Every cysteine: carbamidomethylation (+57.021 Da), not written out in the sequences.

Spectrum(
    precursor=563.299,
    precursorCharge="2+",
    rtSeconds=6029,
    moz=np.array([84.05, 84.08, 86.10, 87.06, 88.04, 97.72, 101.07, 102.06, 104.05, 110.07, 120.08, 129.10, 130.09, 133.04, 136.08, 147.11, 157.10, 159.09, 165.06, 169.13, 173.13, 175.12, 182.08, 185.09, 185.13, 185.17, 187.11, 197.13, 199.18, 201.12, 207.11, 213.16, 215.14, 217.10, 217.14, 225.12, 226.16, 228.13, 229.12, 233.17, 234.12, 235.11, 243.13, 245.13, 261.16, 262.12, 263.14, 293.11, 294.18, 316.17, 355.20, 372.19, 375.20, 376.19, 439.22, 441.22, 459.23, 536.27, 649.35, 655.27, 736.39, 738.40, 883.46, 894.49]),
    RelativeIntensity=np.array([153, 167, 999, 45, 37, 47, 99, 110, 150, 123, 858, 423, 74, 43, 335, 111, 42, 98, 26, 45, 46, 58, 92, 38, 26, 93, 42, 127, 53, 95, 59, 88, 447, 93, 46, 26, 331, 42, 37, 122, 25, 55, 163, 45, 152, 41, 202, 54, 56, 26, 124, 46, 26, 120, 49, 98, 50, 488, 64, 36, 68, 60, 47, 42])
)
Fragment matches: imm(E-H2O) = 84.05; imm(K-NH3) = 84.08; imm(L/I) = 86.10; a1 = 102.06; imm(F) = 120.08; imm(Y) = 136.08; int(SI-CO) = 173.13; y1 = 182.08; int(SI) = 201.12; int(FS-CO) = 207.11; a2 = 215.14; int(FS-H2O) = 217.10; b2-H2O = 225.12; int(PK) = 226.16; int(LF-CO) = 233.17; int(FS) = 235.11; b2 = 243.13; int(LF) = 261.16; y2-H2O = 293.11; int(PKE) = 355.20; b3-H2O = 372.19; y3 = 439.22; b4-H2O = 459.23; y4 = 536.27; y5 = 649.35; y6 = 736.39; y7 = 883.46
Sequence: ELFSIPKEY (0.99)
PTMs: none
Molecular formula: C54H80N10O16
Matched intensity: 65%
Bond coverage: 6 of 8
Source protein: phosphoenolpyruvate carboxykinase (GTP) (NEMVEDRAFT_v1g166171, A7S417)
Taxon: Nematostella vectensis
Termini: one end was not made by the enzyme

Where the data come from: Taxonomy: Nematostella vectensis. Sample conditions: material: whole polyps (3 females pooled); strain: North Carolina population; treatment: control (20 °C, normal conditions). Peptides were produced with trypsin as the protease. Data were collected with HCD fragmentation on Q Exactive.